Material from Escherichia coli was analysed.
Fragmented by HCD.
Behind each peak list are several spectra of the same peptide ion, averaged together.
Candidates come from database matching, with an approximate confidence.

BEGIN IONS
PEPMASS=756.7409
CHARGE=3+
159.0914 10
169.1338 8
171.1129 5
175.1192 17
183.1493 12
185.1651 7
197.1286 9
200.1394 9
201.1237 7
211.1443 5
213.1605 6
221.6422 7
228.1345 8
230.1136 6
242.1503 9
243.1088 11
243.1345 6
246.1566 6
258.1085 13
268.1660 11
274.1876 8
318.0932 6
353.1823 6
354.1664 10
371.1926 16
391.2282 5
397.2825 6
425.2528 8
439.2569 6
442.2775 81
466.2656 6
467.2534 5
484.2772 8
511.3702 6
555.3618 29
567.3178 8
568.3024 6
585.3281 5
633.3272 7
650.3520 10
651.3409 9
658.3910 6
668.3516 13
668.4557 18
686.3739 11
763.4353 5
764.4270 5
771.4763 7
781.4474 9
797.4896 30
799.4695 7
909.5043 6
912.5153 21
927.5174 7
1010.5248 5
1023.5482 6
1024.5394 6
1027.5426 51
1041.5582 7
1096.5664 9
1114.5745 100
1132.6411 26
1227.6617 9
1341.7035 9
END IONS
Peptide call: QELLTTLQNLSN(+0.98)DELLPVAR, almost certain, 99%
Molecular formula: C98H166N26O35 | Calculated monoisotopic mass: 2267.2009 Da | Matched intensity: 79% | Protein match: Phosphoenolpyruvate carboxylase (ppc, P00864) | Location: 54-73 | Taxon: Escherichia coli
Fragment matches: 169.13 = int PV-CO, 171.11 = int VA, 175.12 = y1, 183.15 = int LP-CO, 197.13 = int PV, 200.14 = int NL-CO, 201.12 = int LS, 211.14 = int LP, 221.64 = y4^2+, 228.13 = int NL, 230.11 = a2, 242.15 = int LQ, 243.11 = int QN, 243.13 = int EL, 246.16 = y2, 258.11 = b2, 268.17 = int PVA, 318.09 = int SN(+0.98)D, 353.18 = b3-H2O, 354.17 = b3-NH3, 371.19 = b3, 425.25 = y4-NH3, 442.28 = y4, 466.27 = b4-H2O, 467.25 = b4-NH3, 484.28 = b4, 555.36 = y5, 567.32 = b5-H2O, 568.30 = b5-NH3, 585.33 = b5, 686.37 = b6, 781.45 = b7-H2O, 797.49 = y7, 909.50 = b8-H2O, 912.52 = y8, 927.52 = b8, 1010.52 = y9-NH3, 1023.55 = b9-H2O, 1024.54 = b9-NH3, 1027.54 = y9, 1041.56 = b9, 1096.57 = y10-H2O, 1114.57 = y10, 1227.66 = y11, 1341.70 = y12